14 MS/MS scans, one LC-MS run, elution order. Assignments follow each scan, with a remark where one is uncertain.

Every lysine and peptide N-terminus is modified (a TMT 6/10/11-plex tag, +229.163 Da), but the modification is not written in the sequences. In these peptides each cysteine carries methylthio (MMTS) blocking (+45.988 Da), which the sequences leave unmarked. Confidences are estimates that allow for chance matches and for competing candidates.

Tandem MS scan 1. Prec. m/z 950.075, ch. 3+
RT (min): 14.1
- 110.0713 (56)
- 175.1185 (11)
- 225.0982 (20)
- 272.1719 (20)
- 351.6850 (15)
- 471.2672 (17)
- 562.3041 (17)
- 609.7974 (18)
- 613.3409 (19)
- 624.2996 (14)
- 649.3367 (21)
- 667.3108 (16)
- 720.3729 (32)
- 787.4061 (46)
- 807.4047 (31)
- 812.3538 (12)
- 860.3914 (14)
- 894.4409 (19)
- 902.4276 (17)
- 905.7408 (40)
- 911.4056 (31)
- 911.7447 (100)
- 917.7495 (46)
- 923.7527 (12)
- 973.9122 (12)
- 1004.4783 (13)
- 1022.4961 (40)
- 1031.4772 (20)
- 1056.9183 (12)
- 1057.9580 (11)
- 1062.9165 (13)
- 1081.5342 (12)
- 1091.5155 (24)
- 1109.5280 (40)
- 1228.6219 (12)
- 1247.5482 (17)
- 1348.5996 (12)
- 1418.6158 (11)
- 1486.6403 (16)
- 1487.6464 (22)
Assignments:
immonium H 110.07
y1 175.12
internal SH 225.10
y2 272.17
y4 471.27
b4 562.30
y6 613.34
b5 649.34
b12²⁺ 667.31
b6 720.37
y8 787.41
b7 807.40
b16-H3PO4²⁺ 860.39
b8 894.44
y9 902.43
b9-H2O 1004.48
b9 1022.50
y10 1031.48
a10 1081.53
b10-H2O 1091.52
b10 1109.53
y12 1247.55
y13 1348.60
Shortlist:
1. ASSSSASSQSHSS[+79.9663]TSEEDSSAAAQPR | 0.85
2. ASSSSASSQSHS[+79.9663]STSEEDSSAAAQPR | 0.10
The doubt is over which residue is modified.
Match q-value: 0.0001

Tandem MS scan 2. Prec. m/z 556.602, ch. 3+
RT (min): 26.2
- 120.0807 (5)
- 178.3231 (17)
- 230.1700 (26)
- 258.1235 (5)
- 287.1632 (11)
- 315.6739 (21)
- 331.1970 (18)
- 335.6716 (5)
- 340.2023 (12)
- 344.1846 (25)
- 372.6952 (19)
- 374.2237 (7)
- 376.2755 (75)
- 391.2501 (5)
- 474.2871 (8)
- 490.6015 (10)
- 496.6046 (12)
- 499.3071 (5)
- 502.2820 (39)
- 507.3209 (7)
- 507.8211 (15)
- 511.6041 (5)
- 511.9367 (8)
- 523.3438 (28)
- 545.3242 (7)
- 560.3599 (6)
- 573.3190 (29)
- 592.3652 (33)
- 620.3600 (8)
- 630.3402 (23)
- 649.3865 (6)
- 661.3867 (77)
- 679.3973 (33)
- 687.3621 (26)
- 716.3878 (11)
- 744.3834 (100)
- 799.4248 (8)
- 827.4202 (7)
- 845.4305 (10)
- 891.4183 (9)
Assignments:
immonium F 120.08
whole tag 230.17
y4-H3PO4²⁺ 340.20
b2 374.22
y1 376.28
a3 474.29
b3 502.28
y2 523.34
a4 545.32
b4 573.32
y3-H3PO4 592.37
b5 630.34
y4-H3PO4 679.40
b6 687.36
a7 716.39
b7 744.38
b8-CH4SO 827.42
b8 891.42
Shortlist:
1. GSQAGGGM[+15.9949]SS[+79.9663]FK | 0.95
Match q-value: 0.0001

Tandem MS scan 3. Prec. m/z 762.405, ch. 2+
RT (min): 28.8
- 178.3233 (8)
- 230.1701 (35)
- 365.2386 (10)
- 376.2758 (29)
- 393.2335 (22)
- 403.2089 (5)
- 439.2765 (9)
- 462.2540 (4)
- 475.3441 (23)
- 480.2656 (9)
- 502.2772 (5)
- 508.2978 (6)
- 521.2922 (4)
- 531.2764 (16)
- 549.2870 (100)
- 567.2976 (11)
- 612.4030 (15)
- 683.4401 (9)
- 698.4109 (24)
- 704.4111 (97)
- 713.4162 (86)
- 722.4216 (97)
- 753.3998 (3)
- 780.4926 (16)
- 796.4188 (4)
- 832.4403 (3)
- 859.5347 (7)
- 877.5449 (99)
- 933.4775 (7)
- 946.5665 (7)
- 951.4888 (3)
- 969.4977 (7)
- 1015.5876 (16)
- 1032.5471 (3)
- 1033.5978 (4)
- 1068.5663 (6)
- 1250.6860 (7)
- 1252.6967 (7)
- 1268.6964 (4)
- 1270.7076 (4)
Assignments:
whole tag 230.17
a1 365.24
y1 376.28
b1 393.23
internal PPAH 403.21
y6²⁺ 439.28
b2-H2O 462.25
y2 475.34
b2 480.27
internal PPAHV 502.28
b3-H3PO4 549.29
y3 612.40
y4 683.44
parent-H3PO4²⁺ 713.42
parent-H2O²⁺ 753.40
y5 780.49
y6 877.54
y7-H3PO4 946.57
b7-H3PO4 951.49
y8-H3PO4 1033.60
Shortlist:
1. YSS[+79.9663]PPAHVK | 0.99
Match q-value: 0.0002

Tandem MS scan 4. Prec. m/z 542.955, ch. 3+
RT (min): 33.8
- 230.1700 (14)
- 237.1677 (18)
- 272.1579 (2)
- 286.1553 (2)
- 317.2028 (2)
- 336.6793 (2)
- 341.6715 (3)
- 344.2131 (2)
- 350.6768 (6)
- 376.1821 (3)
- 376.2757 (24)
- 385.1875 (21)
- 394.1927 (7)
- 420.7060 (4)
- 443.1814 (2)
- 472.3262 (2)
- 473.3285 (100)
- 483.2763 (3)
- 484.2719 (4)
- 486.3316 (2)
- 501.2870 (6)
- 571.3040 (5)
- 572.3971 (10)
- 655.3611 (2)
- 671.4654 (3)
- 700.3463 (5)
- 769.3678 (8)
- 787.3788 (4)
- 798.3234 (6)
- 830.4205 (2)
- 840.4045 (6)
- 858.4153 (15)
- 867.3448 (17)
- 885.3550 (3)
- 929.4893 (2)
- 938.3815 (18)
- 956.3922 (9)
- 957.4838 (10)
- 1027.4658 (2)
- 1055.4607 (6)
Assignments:
whole tag 230.17
y2²⁺ 237.17
b1 344.21
y1 376.28
y2 473.33
b3-H3PO4 484.27
b4-H3PO4 571.30
y3 572.40
y4 671.47
b5-H3PO4 700.35
b6-H3PO4 787.38
b5 798.32
b7-H3PO4 858.42
b6-H2O 867.34
b6 885.36
b7-H2O 938.38
b7 956.39
b8-H3PO4 957.48
a8 1027.47
b8 1055.46
Shortlist:
1. NAS[+79.9663]SESAVVPK | 0.85
2. NASS[+79.9663]ESAVVPK | 0.15
The doubt is over which residue is modified.
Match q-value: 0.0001

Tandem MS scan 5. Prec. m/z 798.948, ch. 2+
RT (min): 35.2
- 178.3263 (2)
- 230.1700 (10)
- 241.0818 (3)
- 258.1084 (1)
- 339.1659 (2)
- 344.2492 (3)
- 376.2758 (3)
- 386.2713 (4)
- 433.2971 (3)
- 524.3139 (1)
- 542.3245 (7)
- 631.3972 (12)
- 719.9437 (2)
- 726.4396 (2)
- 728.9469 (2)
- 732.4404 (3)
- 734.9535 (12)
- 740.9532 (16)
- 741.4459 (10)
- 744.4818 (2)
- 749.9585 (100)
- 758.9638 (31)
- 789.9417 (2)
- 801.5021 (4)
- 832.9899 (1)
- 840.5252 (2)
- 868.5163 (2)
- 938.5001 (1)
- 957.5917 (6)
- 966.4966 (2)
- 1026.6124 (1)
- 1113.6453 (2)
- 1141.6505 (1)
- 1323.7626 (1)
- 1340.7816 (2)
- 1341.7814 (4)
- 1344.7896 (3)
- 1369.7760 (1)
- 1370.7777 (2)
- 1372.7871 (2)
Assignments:
whole tag 230.17
y1 376.28
b1 386.27
y2 433.30
b3-H3PO4 542.32
y4 631.40
y5 744.48
parent-H3PO4²⁺ 749.96
parent-H2O²⁺ 789.94
y6 801.50
b7-H3PO4 868.52
a7 938.50
y8 957.59
b7 966.50
y9-H3PO4 1026.61
y10-H3PO4 1113.65
Shortlist:
1. RSS[+79.9663]GVGLPTGK | 0.85
2. RS[+79.9663]SGVGLPTGK | 0.15
The doubt is over which residue is modified.

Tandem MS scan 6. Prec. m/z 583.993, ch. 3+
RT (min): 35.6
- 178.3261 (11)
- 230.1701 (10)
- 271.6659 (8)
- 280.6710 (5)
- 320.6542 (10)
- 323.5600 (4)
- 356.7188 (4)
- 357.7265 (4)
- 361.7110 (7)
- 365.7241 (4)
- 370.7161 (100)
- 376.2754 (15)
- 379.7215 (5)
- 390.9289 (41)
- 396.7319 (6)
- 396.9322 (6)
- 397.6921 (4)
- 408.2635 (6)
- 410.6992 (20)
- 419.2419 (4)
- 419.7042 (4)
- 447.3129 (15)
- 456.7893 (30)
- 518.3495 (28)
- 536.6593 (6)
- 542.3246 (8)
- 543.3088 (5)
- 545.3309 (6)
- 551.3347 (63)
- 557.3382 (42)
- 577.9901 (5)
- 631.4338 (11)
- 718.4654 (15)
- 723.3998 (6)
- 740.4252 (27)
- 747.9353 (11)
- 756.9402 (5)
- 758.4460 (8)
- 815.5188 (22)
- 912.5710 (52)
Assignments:
whole tag 230.17
b3-H3PO4²⁺ 271.67
b3²⁺ 320.65
b5-H3PO4²⁺ 370.72
y1 376.28
y6²⁺ 408.26
b5-H2O²⁺ 410.70
b6-H3PO4²⁺ 419.24
b5²⁺ 419.70
y2 447.31
y7²⁺ 456.79
y3 518.35
b3-H3PO4 542.32
parent-H3PO4³⁺ 551.33
parent-H2O³⁺ 577.99
y4 631.43
y5 718.47
b5-H3PO4 740.43
y6 815.52
y7 912.57
Shortlist:
1. SRS[+79.9663]PTPPSIAAK | 0.50
2. SRSPT[+79.9663]PPSIAAK | 0.25
3. S[+79.9663]RSPTPPSIAAK | 0.20
The doubt is over which residue is modified.

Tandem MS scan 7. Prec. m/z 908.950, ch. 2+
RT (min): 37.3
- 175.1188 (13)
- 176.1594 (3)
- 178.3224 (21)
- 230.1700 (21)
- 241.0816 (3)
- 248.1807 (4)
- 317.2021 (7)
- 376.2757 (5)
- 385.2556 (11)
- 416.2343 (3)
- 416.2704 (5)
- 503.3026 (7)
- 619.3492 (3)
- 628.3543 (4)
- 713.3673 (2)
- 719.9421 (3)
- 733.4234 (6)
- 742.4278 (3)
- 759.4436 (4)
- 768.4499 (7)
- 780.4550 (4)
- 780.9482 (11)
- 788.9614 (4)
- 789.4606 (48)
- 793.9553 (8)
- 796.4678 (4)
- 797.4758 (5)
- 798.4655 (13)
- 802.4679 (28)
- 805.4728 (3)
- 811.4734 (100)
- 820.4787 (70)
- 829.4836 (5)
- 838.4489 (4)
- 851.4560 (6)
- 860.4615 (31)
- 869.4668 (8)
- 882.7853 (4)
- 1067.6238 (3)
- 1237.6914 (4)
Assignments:
y1 175.12
whole tag 230.17
b1 317.20
y3 385.26
b2 416.27
b3 503.30
Shortlist:
1. SVSPAGRIS[+79.9663]TS[+79.9663]PIR | 0.45
2. SVSPAGRIST[+79.9663]S[+79.9663]PIR | 0.30
3. SVSPAGRIS[+79.9663]T[+79.9663]SPIR | 0.05
4. SVS[+79.9663]PAGRISTS[+79.9663]PIR | 0.05
The doubt is over which residue is modified.

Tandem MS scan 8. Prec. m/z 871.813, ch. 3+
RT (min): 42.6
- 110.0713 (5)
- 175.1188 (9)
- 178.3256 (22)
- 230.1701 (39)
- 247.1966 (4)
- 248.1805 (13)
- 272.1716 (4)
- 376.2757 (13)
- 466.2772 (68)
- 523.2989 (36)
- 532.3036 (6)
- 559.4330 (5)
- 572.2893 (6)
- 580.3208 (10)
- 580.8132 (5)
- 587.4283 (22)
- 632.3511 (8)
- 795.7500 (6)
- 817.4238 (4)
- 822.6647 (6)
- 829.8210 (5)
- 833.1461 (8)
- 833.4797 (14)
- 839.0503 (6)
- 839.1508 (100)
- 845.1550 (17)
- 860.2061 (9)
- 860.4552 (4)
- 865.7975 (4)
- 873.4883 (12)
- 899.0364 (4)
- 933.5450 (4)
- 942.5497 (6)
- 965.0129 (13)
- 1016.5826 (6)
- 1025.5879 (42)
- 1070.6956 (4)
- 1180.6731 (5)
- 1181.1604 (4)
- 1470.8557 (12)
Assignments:
y1 175.12
whole tag 230.17
y2 272.17
y4 466.28
y10-H3PO4²⁺ 523.30
a1 559.43
y10²⁺ 572.29
y11-H3PO4²⁺ 580.81
b1 587.43
y6-H3PO4 632.35
parent-H3PO4³⁺ 839.15
b13²⁺ 899.04
b14-H2O²⁺ 933.55
b14²⁺ 942.55
y19-H3PO4²⁺ 965.01
b16-H3PO4²⁺ 1025.59
b6 1070.70
b10 1470.86
Shortlist:
1. KPLSVSPSTDGLRSPS[+79.9663]PPPR | 0.85
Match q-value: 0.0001

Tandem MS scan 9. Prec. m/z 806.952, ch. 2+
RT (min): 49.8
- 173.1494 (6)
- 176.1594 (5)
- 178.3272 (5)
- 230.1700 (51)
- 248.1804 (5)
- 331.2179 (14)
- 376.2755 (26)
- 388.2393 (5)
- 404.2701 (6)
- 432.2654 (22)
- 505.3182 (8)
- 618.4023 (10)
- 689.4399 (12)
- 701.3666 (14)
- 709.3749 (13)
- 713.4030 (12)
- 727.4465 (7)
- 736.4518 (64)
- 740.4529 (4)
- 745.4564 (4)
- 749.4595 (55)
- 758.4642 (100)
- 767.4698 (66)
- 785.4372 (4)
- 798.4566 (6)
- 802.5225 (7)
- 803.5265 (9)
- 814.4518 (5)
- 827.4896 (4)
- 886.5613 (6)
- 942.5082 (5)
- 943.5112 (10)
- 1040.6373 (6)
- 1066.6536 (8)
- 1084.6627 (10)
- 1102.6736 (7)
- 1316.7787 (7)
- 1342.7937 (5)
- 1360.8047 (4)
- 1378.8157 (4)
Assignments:
whole tag 230.17
b1 331.22
y1 376.28
a2 404.27
b2 432.27
y2 505.32
y3 618.40
y4 689.44
b5-H3PO4 713.40
y5 802.52
Shortlist:
1. TTPT[+79.9663]TLALEK | 0.55
2. TTPTT[+79.9663]LALEK | 0.45
The doubt is over which residue is modified.

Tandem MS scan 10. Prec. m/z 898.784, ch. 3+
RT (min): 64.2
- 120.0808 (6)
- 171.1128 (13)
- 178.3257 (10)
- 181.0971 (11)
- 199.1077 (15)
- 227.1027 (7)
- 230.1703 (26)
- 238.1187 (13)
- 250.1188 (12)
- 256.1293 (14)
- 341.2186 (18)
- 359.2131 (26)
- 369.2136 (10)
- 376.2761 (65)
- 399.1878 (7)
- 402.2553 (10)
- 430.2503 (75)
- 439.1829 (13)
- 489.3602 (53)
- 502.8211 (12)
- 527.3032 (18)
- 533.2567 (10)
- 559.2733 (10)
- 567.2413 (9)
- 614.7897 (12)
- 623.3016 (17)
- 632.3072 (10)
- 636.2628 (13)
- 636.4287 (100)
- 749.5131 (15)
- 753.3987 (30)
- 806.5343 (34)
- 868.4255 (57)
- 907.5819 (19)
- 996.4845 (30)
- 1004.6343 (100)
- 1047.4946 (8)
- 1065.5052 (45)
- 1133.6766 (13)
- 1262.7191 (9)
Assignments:
immonium F 120.08
internal GI 171.11
internal PT-H2O 181.10
internal PT 199.11
internal PE 227.10
whole tag 230.17
internal PTG-H2O 238.12
internal PTG 256.13
b1 359.21
internal PTGI 369.21
y1 376.28
internal PTAE 399.19
a2 402.26
b2 430.25
internal PPED 439.18
y2 489.36
y7²⁺ 502.82
b3 527.30
internal PPEDQ 567.24
y3 636.43
y4 749.51
b5 753.40
y5 806.53
b6 868.43
y6 907.58
b7 996.48
y7 1004.63
b8-H3PO4 1065.51
y8 1133.68
y9 1262.72
Shortlist:
1. EAPPEDQS[+79.9663]PTAEEPTGIFLK | 0.99
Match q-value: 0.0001

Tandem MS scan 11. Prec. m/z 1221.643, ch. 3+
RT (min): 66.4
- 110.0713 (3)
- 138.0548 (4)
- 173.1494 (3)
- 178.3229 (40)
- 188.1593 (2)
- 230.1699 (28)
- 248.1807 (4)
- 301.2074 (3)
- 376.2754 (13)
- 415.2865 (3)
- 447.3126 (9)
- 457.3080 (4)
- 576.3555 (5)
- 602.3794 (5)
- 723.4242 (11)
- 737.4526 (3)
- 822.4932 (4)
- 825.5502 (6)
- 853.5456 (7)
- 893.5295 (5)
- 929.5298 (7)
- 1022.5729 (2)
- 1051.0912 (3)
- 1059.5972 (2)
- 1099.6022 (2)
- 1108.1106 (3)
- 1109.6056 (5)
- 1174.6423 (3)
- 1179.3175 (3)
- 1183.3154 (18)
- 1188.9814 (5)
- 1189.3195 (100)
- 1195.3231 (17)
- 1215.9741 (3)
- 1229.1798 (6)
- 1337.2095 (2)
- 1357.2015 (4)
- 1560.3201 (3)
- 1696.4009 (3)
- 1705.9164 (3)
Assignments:
whole tag 230.17
b1 301.21
y1 376.28
y2 447.31
b2 457.31
y3 576.36
b9²⁺ 602.38
y4 723.42
b5-NH3 737.45
y5 822.49
a6 825.55
b6 853.55
y6 893.53
b17-H3PO4²⁺ 929.53
y7 1022.57
y8 1109.61
parent-H3PO4³⁺ 1188.98
parent-NH3³⁺ 1215.97
Shortlist:
1. ARVPTVPPRPGSSLSGS[+79.9663]IENLESEAVFEAK | 0.35
2. ARVPTVPPRPGSSLS[+79.9663]GSIENLESEAVFEAK | 0.30
3. ARVPTVPPRPGSS[+79.9663]LSGSIENLESEAVFEAK | 0.15
4. ARVPTVPPRPGS[+79.9663]SLSGSIENLESEAVFEAK | 0.10
The doubt is over which residue is modified.

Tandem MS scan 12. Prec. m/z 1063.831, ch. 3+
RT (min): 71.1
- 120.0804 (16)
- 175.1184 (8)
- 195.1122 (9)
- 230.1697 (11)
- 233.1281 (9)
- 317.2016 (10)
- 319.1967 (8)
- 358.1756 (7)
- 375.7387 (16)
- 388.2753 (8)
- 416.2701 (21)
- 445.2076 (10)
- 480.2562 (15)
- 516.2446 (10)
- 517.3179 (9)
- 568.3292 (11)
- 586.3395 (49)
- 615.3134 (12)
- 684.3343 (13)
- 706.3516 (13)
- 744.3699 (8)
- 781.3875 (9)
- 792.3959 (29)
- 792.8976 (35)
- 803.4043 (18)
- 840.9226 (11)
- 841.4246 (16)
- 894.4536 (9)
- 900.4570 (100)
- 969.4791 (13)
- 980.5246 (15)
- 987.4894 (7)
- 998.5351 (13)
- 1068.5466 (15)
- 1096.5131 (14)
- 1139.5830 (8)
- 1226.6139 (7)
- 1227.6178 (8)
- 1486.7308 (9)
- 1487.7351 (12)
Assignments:
immonium F 120.08
y1 175.12
internal PP 195.11
whole tag 230.17
b1 317.20
internal PPY 358.18
a2 388.28
b2 416.27
internal PPYS 445.21
y4 480.26
internal PPYSA 516.24
b3 517.32
b4-H3PO4 586.34
internal PPYSAV 615.31
y6 706.35
y15-H3PO4²⁺ 792.40
y15-H3PO4²⁺ 13C 792.90
y7 803.40
y16-H3PO4²⁺ 840.92
y16-H3PO4²⁺ 13C 841.42
b6 894.45
y8 900.46
y9-H3PO4 969.48
b8-H3PO4 998.54
y10-H3PO4 1068.55
b8 1096.51
y11-H3PO4 1139.58
y12-H3PO4 1226.61
y12-H3PO4 13C 1227.62
y14-H3PO4 1486.73
y14-H3PO4 13C 1487.74
Shortlist:
1. SVTS[+79.9663]PISDFPAPPPYSAVS[+79.9663]PPPEAFSR | 0.98

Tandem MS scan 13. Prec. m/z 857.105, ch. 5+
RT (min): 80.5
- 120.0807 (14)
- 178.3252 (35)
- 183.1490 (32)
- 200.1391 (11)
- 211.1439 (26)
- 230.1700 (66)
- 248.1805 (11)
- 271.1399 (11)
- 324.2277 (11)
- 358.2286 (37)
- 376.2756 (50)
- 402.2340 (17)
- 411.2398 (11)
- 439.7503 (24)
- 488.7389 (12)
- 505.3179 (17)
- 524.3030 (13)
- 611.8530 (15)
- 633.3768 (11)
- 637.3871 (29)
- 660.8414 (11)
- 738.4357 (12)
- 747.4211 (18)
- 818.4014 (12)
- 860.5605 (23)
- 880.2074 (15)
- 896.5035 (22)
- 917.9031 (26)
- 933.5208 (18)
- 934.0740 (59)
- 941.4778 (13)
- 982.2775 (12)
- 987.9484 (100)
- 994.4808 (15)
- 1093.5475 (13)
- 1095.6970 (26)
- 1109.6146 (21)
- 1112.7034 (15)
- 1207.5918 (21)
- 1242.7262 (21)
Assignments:
internal IP-CO 183.15
internal IP 211.14
whole tag 230.17
internal GVN 271.14
internal IPI 324.23
b1 358.23
y1 376.28
y2 505.32
b3-H3PO4 524.30
y3 633.38
b4-H3PO4 637.39
b5-H3PO4 738.44
y4 747.42
b5-H2O 818.40
y18³⁺ 880.21
b7-H3PO4 896.50
y19³⁺ 917.90
y6 933.52
y13²⁺ 934.07
y21³⁺ 987.95
b7 994.48
b8 1093.55
b9-H3PO4 1109.61
y14²⁺ 1112.70
b9 1207.59
y9 1242.73
Shortlist:
1. QPS[+79.9663]ITTGVNIPIITELAKPGKLPLVSVNQEK | 0.98
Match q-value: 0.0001

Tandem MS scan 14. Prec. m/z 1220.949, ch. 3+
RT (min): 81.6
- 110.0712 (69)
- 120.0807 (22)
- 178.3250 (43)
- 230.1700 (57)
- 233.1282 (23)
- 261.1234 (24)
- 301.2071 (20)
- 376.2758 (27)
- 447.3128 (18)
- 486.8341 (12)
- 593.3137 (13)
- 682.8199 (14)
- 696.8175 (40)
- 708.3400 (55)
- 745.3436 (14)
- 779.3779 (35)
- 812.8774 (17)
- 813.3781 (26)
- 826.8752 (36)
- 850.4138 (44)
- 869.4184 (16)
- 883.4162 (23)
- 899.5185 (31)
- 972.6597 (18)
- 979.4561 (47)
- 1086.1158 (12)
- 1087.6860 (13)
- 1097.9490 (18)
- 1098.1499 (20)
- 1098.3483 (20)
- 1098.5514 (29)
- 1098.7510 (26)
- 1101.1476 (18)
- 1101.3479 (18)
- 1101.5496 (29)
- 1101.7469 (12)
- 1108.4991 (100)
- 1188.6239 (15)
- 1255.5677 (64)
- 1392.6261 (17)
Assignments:
immonium H 110.07
immonium F 120.08
whole tag 230.17
internal PY-CO 233.13
internal PY 261.12
b1 301.21
y1 376.28
y2 447.31
y5-H3PO4²⁺ 486.83
b3 593.31
b10²⁺ 696.82
b4 708.34
b11²⁺ 745.34
b5 779.38
b12²⁺ 826.88
b6 850.41
b13²⁺ 883.42
y12-H3PO4²⁺ 899.52
y5-H3PO4 972.66
b7 979.46
y15-H3PO4²⁺ 1086.12
y6-H3PO4 1087.69
b8 1108.50
b9 1255.57
b10 1392.63
Shortlist:
1. AYEDAAEEFHPYIPFFATFDS[+79.9663]KVAK | 0.99

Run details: Taxonomy: Mus musculus. Experimental condition: strain: C57BL/6J; material: quadriceps muscle; extract: TiO2 phosphopeptide enrichment (acetyl-lysine flow-through); sex: male; mixed groups: young, aged, aged + Corylin, pooled reference. The protease used was trypsin. Analysis was carried out on Orbitrap Fusion Lumos.